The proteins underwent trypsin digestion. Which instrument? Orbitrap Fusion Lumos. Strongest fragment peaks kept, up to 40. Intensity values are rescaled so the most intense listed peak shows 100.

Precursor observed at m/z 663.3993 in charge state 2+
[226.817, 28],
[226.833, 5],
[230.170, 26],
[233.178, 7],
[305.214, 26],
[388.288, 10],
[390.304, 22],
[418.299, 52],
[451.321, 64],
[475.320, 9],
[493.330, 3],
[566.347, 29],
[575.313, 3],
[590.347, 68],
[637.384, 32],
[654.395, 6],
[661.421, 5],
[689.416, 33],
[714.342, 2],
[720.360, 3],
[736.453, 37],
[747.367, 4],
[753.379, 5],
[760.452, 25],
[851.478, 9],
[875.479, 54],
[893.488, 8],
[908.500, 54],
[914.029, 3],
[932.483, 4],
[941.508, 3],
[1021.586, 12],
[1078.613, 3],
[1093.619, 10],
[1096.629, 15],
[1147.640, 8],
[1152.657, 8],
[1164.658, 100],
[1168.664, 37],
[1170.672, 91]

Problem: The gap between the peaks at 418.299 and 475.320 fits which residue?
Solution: Measured gap 57.021 versus residue mass 57.021: a match to glycine (G).

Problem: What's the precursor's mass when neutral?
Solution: With 1.00728 as the proton mass, (m/z − 1.00728) × 2 = 1324.784 Da.

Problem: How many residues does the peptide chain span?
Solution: 7 amino acid residues.

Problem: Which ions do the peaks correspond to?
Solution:
mz,ion
305.214,whole tag
390.304,a1+
418.299,b1+
451.321,y1+
475.320,b2+
566.347,y2+
590.347,b3+
637.384,y3+
654.395,prec-H2O++
661.421,a4+
689.416,b4+
736.453,y4+
760.452,b5+
851.478,y5+
875.479,b6+
908.500,y6+

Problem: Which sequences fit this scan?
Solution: (tmtpro)-IGDVADK(tmtpro) (99%)

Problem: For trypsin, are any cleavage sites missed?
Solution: None were missed.

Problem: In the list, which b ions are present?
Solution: b1, b2, b3, b4, b5 and b6.

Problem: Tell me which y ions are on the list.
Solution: y1, y2, y3, y4, y5 and y6.

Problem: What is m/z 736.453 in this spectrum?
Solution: The ion y4+ gives the peak at m/z 736.453; it corresponds to the last 4 residues (VADK), charge 1+.